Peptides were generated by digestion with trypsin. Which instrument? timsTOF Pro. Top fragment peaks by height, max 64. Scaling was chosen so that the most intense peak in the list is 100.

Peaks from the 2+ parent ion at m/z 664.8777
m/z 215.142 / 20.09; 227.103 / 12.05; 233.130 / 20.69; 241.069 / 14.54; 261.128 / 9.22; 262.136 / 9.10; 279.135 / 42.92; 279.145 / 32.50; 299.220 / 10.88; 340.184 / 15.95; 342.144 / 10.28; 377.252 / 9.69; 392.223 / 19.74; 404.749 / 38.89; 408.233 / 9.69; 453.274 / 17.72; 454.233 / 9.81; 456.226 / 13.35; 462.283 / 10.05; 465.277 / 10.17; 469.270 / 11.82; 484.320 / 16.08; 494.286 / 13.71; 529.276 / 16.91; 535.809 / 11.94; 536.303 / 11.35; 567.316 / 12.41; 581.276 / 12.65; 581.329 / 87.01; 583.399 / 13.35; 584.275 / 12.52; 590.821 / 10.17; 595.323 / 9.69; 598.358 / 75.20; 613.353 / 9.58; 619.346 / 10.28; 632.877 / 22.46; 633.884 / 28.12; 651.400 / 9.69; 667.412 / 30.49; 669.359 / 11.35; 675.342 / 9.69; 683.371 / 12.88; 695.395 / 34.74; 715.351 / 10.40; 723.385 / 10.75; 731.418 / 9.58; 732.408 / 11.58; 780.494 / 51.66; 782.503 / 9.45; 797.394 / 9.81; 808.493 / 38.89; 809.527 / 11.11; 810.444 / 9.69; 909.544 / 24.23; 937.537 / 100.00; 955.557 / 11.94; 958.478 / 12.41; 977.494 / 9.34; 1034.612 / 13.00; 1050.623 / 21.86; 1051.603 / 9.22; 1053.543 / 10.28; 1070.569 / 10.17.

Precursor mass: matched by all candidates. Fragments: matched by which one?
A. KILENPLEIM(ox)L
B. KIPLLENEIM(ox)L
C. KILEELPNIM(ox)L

Candidate A.

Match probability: 0.99
Identified fragments:
| m/z | ion |
|---|---|
| 279.135 | y2 +M(ox)L |
| 392.223 | y3 +I |
| 484.320 | b4 |
| 598.358 | b5 +N |
| 695.395 | b6 +P |
| 808.493 | b7 +L |
| 404.749 | b7++ |
| 937.537 | b8 +E |
| 469.270 | b8++ |
| 1050.623 | b9 +I |
| 261.128 | y2-H2O |
| 581.329 | b5-NH3 |
| 590.821 | b10-NH3++ |
| 667.412 | a6 |
| 780.494 | a7 |
| 909.544 | a8 |
| 632.877 | prec-CH4SO++ |
| 340.184 | internal PLE |
| 453.274 | internal PLEI |
| 454.233 | internal LENP |